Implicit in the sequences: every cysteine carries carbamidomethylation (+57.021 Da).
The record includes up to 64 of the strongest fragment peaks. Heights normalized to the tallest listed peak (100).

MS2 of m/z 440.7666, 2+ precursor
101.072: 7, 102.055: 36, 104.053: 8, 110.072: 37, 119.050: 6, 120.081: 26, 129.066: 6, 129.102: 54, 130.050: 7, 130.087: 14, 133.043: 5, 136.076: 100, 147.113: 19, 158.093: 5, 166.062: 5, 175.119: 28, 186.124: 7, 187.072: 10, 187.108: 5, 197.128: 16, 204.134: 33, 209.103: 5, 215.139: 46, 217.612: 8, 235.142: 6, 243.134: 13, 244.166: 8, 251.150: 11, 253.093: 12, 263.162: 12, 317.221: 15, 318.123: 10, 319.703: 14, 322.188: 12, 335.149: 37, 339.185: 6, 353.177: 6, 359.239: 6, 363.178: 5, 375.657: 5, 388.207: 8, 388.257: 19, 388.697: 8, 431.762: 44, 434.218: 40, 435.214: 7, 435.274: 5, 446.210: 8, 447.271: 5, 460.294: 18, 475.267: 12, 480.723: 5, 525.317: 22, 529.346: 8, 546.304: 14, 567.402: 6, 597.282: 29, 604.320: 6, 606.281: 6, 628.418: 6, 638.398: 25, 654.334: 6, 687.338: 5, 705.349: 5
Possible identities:
  EILHAIGK: 99%
Modified residues: none
Theoretical neutral mass: 879.5178 Da
Matched intensity: 46%
Bond coverage: 6 of 7
Source protein: Amine oxidase [flavin-containing] B (Maob, Q8BW75)
Organism: Mus musculus
Marked peaks:
101.072: 7 n/a, 102.055: 36 a1, 104.053: 8 n/a, 110.072: 37 H immonium, 119.050: 6 n/a, 120.081: 26 n/a, 129.066: 6 n/a, 129.102: 54 y1-H2O, 130.050: 7 n/a, 130.087: 14 y1-NH3, 133.043: 5 n/a, 136.076: 100 n/a, 147.113: 19 y1, 158.093: 5 n/a, 166.062: 5 n/a, 175.119: 28 n/a, 186.124: 7 y2-H2O, 187.072: 10 n/a, 187.108: 5 y2-NH3, 197.128: 16 n/a, 204.134: 33 y2, 209.103: 5 n/a, 215.139: 46 a2, 217.612: 8 n/a, 235.142: 6 n/a, 243.134: 13 b2, 244.166: 8 n/a, 251.150: 11 n/a, 253.093: 12 n/a, 263.162: 12 y5²⁺, 317.221: 15 y3, 318.123: 10 n/a, 319.703: 14 y6²⁺, 322.188: 12 internal LHA, 335.149: 37 n/a, 339.185: 6 n/a, 353.177: 6 n/a, 359.239: 6 n/a, 363.178: 5 n/a, 375.657: 5 n/a, 388.207: 8 n/a, 388.257: 19 y4, 388.697: 8 n/a, 431.762: 44 precursor-H2O²⁺, 434.218: 40 n/a, 435.214: 7 n/a, 435.274: 5 internal ILHA, 446.210: 8 n/a, 447.271: 5 n/a, 460.294: 18 n/a, 475.267: 12 b4-H2O, 480.723: 5 n/a, 525.317: 22 y5, 529.346: 8 n/a, 546.304: 14 b5-H2O, 567.402: 6 n/a, 597.282: 29 n/a, 604.320: 6 n/a, 606.281: 6 n/a, 628.418: 6 n/a, 638.398: 25 y6, 654.334: 6 n/a, 687.338: 5 n/a, 705.349: 5 n/a
Probably co-isolated: LHHMSVADSGEYVCR/4 at m/z 440.95, with 175.12 y1, 251.15 b2, 335.15 y2, 388.21 b3, 434.22 y3, 597.28 y4, 606.28 b5, 705.35 b6

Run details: The origin of the sample is Mus musculus. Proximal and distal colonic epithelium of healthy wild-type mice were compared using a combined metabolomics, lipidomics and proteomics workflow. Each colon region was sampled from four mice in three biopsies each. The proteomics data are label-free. Experimental condition: genotype: wild type; health: healthy. Peptides were produced with trypsin as the protease. Precursors were fragmented using HCD; instrument: Q Exactive HF-X.